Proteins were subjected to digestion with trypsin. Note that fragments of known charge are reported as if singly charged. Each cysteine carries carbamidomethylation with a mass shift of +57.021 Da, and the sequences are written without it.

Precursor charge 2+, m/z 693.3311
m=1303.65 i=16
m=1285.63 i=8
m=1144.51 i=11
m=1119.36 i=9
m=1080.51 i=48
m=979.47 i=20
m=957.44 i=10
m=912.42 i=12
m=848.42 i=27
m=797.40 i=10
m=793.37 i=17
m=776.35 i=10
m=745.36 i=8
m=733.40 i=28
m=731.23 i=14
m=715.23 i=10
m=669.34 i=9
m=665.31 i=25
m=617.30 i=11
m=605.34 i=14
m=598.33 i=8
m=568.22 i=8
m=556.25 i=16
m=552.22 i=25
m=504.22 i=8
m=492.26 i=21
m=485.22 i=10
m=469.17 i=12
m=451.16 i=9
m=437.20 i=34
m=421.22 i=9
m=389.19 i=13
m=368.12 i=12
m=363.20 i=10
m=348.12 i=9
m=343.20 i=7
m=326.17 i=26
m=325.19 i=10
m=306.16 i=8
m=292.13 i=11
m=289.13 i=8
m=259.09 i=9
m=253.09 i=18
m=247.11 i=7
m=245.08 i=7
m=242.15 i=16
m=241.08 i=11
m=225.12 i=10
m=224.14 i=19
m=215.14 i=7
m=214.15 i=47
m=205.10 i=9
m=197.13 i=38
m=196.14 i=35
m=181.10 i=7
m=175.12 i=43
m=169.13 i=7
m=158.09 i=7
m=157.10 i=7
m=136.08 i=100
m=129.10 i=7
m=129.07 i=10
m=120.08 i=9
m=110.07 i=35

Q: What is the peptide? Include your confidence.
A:
1. QLTMDQLAYM[Oxidation]R: 99%

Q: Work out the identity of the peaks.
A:
m/z 136.08: imm. Y
m/z 158.09: y1-NH3
m/z 175.12: y1
m/z 214.15: a2
m/z 224.14: b2-H2O
m/z 225.12: b2-NH3
m/z 242.15: b2
m/z 325.19: b3-H2O
m/z 326.17: b3-NH3
m/z 343.20: b3
m/z 348.12: int TMD
m/z 421.22: y3-CH4SO
m/z 485.22: y3
m/z 492.26: y4-CH4SO
m/z 556.25: y4
m/z 605.34: y5-CH4SO
m/z 669.34: y5
m/z 733.40: y6-CH4SO
m/z 797.40: y6
m/z 848.42: y7-CH4SO
m/z 912.42: y7
m/z 979.47: y8-CH4SO
m/z 1080.51: y9-CH4SO
m/z 1144.51: y9